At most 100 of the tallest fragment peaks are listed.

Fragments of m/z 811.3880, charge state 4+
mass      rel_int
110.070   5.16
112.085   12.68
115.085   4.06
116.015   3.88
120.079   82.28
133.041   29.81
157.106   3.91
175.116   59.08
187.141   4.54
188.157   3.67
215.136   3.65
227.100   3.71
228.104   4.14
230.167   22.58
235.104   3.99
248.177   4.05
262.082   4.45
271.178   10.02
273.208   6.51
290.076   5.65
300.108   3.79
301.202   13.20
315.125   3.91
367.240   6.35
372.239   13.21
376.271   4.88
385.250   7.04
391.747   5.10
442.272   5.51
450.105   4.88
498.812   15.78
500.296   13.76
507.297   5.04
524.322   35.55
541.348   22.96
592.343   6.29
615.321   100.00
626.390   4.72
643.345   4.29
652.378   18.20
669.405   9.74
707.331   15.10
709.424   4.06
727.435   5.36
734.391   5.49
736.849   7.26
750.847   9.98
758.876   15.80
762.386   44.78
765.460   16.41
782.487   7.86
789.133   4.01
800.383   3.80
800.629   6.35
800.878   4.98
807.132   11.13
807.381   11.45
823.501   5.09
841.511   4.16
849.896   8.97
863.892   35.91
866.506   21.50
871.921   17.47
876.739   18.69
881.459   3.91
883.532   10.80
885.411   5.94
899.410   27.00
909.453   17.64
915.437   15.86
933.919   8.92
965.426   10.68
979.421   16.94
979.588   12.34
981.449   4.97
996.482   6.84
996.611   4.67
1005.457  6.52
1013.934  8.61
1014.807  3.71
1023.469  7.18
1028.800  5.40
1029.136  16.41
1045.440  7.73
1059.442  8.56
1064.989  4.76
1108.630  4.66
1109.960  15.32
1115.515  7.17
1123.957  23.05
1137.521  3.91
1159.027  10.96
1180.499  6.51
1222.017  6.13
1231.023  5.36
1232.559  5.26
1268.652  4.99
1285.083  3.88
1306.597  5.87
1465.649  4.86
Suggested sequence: [+229.1629]-AAQDFFSTC[+57.0215]RSPEAC[+57.0215]C[+57.0215]ELTLQPLRR, secure, 99%
PTMs: a TMT 6/10/11-plex tag on the N-terminus, carbamidomethylation on C9, carbamidomethylation on C15 and carbamidomethylation on C16
Precursor error: -12.5 ppm
From protein: Uroporphyrinogen decarboxylase (Urod, P70697)
Protein positions: 51-75
Neutral mass: 3241.523 Da
Peaks accounted for: b4 615.32; F immonium 120.08; y1 175.12; b5 762.39; b13^2 863.89; y4-17 524.32; C(cam) immonium 133.04; b14^2 899.41; b17^2 1123.96; y4 541.35; cleaved tag 230.17; y7-17 866.51; y21^3 876.74; y5-17 652.38; b6 909.45; y14^2 871.92; b15^2 979.42; y6-17 765.46; y15^2 915.44; y12^2 758.88; y8^2 498.81; b10^2 707.33; b3 500.30; b2 372.24; b1 301.20; R-17 immonium 112.09; y8-17 979.59; prec-17^4+i 807.38; prec-17^4 807.13; y19-17^2 1159.03; y7 883.53; y4^2 271.18; b11^2 750.85; y5 669.41; b16^2 1059.44; y6 782.49; b24^3 1023.47; y18-17^2 1115.52; b7 996.48; a1 273.21; b18^2 1180.50; internal-PLR 367.24; b19-18^2 1222.02; internal-C[+57.0215]E 290.08; y7^2 442.27; a5 734.39; b19^2 1231.02; y20-17^2 1232.56; y6^2 391.75; y10-17 1268.65; y24^3 981.45; internal-C[+57.0215]C[+57.0215]E 450.11; y17-17^2 1064.99; y8 996.61; y9-17 1108.63; internal-LT-28 187.14; internal-TC[+57.0215] 262.08; y10^2 643.35; internal-FS 235.10; a6 881.46; y1-18 157.11; internal-AQD 315.13; internal-PE 227.10; internal-LT 215.14

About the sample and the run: Sample from Mus musculus. Protease used: trypsin. The peptide ions were fragmented by HCD; the mass spectrometer was Orbitrap Exploris 240.